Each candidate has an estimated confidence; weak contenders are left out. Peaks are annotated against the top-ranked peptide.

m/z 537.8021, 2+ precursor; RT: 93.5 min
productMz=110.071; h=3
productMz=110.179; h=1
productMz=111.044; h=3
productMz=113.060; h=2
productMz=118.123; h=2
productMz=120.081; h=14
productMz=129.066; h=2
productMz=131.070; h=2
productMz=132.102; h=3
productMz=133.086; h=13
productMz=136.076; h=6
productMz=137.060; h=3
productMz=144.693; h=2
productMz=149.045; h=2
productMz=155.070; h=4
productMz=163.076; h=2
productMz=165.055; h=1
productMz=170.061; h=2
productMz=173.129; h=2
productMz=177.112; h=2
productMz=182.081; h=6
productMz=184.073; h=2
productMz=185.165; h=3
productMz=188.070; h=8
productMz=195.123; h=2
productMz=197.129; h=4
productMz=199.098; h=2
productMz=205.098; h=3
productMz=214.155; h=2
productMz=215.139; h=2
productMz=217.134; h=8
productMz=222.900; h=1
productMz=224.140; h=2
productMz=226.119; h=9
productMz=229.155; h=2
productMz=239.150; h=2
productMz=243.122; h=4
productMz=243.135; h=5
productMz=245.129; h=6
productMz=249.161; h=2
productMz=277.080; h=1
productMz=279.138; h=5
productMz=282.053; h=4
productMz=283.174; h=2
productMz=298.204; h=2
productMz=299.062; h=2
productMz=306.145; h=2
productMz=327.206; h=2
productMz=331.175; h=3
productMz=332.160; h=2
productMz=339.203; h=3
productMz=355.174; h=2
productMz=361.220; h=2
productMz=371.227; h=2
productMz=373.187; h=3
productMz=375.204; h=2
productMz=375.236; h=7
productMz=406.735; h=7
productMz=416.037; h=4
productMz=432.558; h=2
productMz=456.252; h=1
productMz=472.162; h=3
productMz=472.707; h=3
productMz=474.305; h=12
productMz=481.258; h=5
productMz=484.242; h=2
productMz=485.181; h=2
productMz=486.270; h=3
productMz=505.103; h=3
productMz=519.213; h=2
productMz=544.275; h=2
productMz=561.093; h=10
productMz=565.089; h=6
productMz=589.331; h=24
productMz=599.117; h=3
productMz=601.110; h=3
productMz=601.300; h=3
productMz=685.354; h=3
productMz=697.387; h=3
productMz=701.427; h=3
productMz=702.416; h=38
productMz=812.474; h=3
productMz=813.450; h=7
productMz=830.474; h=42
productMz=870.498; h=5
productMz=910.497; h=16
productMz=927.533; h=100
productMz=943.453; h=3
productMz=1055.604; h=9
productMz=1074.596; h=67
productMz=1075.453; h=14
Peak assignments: y1 132.102; y3 375.236; y4 474.305; y5 589.331; y6 702.416; y7 830.474; y8 927.533; b2 245.129; b3 373.187; b4 486.270; b5 601.300; y7-NH3 813.450; y7-H2O++ 406.735; y8-NH3 910.497; b3-H2O 355.174; a2 217.134; precursor 1074.596; internal PQ 226.119; internal PQL 339.203; imm(F) 120.081
Possible sequences:
* FPQLDVSRL, probability 99%
PTMs: none
Explained intensity: 62%
Bond coverage: 7 of 8
Protein match: Calmin (CLMN, Q96JQ2)
Measured neutral mass: 1073.590 Da
Residues the ladder does not order: S7-R8

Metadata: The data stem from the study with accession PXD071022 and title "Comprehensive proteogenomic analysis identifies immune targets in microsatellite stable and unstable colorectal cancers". The sample was prepared from Homo sapiens. Experimental condition: material: primary tumor tissue (rectum); clinical group: rectum adenocarcinoma; extract: HLA class I peptides (W6/32 immunoprecipitation). The peptides were not produced by a protease digestion step. The experiment used Orbitrap Ascend as its mass spectrometer.